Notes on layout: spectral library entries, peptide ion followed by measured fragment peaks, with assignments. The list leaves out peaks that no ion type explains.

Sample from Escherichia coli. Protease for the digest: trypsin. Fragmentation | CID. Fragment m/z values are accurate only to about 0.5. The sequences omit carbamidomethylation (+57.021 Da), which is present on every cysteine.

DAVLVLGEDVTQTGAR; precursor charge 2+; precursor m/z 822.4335
303.2 11 <y(3)+>, 404.2 67 <y(4)+>, 498.3 24 <b(5)+>, 532.2 36 <y(5)+>
611.3 47 <b(6)+>, 612.3 11 <b(6)+ M+1>, 633.3 56 <y(6)+>, 634.4 11 <y(6)+ M+1>
668.4 18 <b(7)+>, 680.0 14 <y(13)++>, 732.3 18 <y(7)+>, 797.4 19 <b(8)+>
813.3 76 <precursor-H2O++>, 847.4 28 <y(8)+>, 912.4 13 <b(9)+>, 976.5 21 <y(9)+>
1011.5 62 <b(10)+>, 1012.6 14 <b(10)+ M+1>, 1015.5 14 <y(10)-H2O+>, 1033.5 100 <y(10)+>
1034.5 37 <y(10)+ M+1>, 1112.6 38 <b(11)+>, 1113.6 15 <b(11)+ M+1>, 1146.6 36 <y(11)+>
1147.6 14 <y(11)+ M+1>, 1222.6 16 <b(12)-H2O+>, 1240.7 64 <b(12)+>, 1241.7 25 <b(12)+ M+1>
1245.7 16 <y(12)+>, 1341.7 33 <b(13)+>, 1342.7 15 <b(13)+ M+1>, 1398.7 10 <b(14)+>
1469.8 10 <b(15)+>
Match probability: 99%

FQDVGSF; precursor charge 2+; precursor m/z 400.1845
166.1 15 <y(1)+>, 253.1 4 <y(2)+>, 310.1 14 <y(3)+>, 391.3 100 <precursor-H2O++>
490.2 17 <b(4)+>, 491.2 4 <b(4)+ M+1>, 547.2 3 <b(5)+>, 548.2 1 <b(5)+ M+1>
616.3 4 <b(6)-H2O+>, 634.3 21 <b(6)+>
Match probability: 98%

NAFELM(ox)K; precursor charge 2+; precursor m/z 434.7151
158.1 17 <a(2)+>, 186.1 20 <b(2)+>, 333.1 9 <b(3)+>, 377.7 5 <y(6)++>
407.1 4 <y(3)+>, 408.3 1 <y(3)+ M+1>, 425.6 12 <precursor-H2O++>, 462.1 2 <b(4)+>
536.3 18 <y(4)+>, 537.2 4 <y(4)+ M+1>, 683.4 100 <y(5)+>, 684.3 34 <y(5)+ M+1>
722.2 3 <b(6)+>, 754.4 2 <y(6)+>, 755.3 1 <y(6)+ M+1>
Match probability: 99%